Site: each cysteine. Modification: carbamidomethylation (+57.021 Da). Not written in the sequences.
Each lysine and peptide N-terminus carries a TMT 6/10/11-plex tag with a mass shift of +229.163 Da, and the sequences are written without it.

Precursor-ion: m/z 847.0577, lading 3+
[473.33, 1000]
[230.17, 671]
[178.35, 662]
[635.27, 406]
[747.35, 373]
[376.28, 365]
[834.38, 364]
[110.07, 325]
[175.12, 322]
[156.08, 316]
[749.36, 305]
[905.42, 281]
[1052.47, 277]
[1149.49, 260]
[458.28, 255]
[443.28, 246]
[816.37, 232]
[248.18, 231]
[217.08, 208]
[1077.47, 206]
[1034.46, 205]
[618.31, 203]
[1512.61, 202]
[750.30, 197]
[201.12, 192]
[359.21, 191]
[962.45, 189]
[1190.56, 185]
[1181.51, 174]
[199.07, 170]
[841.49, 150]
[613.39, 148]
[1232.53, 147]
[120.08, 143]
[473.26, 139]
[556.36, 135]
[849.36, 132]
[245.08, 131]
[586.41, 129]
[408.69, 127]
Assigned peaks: 230.17 = whole tag | 635.27 = y4 | 747.35 = b4 | 834.38 = b5 | 110.07 = imm H | 175.12 = y1 | 905.42 = b6 | 1149.49 = b8 | 458.28 = b2 | 816.37 = b5-H2O | 217.08 = internal ES | 1077.47 = y8 | 1034.46 = b7 | 618.31 = b3 | 750.30 = y5 | 201.12 = internal TV | 359.21 = b1 | 962.45 = y7 | 1190.56 = y9 | 199.07 = internal ES-H2O | 1232.53 = b9-H2O | 849.36 = y6 | 245.08 = internal ED
First choice: EVCESAEDTVLDLVDYCHR, probability 0.99
Chemical formula: C103[13C]4H168N27[15N]O39S2 | Calculated monoisotopic mass: 2538.1569 Da | Error: -2.2 ppm | Cleavages seen: 15 of 18 | Measured neutral mass: 2538.151 Da | Stretches of unproven order: T9-V10, Y16-H18

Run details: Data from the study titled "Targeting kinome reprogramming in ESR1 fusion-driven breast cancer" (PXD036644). Organisms in this study: Homo sapiens and Mus musculus. Conditions of this sample: material: patient-derived xenograft tumor; clinical group: ER-positive breast cancer; fraction: 05. The sample was digested using trypsin. Peptides were fragmented with HCD and the spectra were recorded on LTQ Orbitrap.